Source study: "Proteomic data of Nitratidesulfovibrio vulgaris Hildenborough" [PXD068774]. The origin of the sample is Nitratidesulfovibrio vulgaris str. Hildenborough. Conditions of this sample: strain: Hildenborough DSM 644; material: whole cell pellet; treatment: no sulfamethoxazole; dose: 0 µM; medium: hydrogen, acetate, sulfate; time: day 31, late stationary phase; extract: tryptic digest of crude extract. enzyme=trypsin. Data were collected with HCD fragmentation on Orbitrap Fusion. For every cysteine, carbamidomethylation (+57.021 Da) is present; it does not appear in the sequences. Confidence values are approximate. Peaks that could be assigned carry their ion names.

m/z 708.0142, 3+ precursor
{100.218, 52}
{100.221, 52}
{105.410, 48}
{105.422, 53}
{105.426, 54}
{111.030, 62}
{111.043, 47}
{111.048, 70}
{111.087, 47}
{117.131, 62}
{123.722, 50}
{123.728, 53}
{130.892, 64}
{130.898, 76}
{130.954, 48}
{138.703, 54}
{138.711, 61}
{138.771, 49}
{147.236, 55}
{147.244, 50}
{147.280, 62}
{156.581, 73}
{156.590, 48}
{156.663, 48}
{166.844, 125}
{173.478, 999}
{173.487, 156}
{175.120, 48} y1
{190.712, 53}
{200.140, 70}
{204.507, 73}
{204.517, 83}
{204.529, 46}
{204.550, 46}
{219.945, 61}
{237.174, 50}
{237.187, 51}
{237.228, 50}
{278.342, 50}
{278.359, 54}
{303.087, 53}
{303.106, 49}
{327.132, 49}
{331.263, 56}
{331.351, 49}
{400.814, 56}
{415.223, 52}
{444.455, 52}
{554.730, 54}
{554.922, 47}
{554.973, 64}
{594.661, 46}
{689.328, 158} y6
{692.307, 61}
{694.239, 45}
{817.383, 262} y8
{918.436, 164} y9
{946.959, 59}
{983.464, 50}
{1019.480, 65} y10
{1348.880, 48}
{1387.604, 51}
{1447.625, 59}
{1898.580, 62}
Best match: VAEEIIFSDVTTGAGNDIDR (probable)
Chemical formula: C90H144N24O35
Monoisotopic mass: 2121.0226 Da
Bonds covered: 5 of 19
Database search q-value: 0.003
Taxon: Nitratidesulfovibrio vulgaris